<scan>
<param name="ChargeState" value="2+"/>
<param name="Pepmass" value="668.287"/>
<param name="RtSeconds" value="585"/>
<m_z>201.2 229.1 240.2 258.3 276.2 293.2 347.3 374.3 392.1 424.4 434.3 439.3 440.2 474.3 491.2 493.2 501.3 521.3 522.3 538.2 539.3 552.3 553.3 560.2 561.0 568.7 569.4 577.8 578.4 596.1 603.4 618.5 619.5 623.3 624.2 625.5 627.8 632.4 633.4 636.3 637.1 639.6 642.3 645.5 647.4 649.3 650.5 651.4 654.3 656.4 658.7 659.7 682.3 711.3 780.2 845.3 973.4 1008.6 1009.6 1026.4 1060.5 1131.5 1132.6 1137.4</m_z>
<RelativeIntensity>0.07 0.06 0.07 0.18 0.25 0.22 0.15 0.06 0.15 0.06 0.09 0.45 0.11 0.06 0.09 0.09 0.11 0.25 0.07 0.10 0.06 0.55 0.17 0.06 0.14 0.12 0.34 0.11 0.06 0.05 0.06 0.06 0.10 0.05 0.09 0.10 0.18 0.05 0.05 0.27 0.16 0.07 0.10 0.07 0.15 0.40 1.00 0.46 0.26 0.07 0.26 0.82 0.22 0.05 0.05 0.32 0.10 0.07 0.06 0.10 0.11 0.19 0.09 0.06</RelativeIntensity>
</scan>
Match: GM(ox)ASQYGSNNKY
Confidence in the match: 0.99
Chemical formula: C55H82N16O21S
Calculated monoisotopic mass: 1334.5561 Da
Bonds covered: 10 of 11
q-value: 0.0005
Observed mass: 1334.559 Da
Peak labels: 659.7 precursor-H2O²⁺, 845.3 y7, 636.3 b6-H2O, 654.3 b6, 521.3 y4-NH3, 276.2 b3, 682.3 y6, 293.2 y2-NH3, 1131.5 y10, 577.8 b11²⁺, 1060.5 y9, 538.2 y4, 1026.4 b10, 973.4 y8, 491.2 b5, 1132.6 y10 iso1, 522.3 y4-NH3 iso1, 424.4 y3, 1137.4 b11-NH3, 474.3 b5-NH3, 711.3 b7, 780.2 b8-H2O

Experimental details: The sample originates from Magallana gigas. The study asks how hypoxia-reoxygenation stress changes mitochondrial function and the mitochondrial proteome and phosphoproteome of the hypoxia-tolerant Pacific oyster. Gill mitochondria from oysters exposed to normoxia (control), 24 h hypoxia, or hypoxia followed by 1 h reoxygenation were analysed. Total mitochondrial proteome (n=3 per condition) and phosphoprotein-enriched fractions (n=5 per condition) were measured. Sample conditions: material: gill mitochondria. The digestion used trypsin. Method used for fragmentation: CID. The fragment scans are low resolution (about ±0.5 m/z).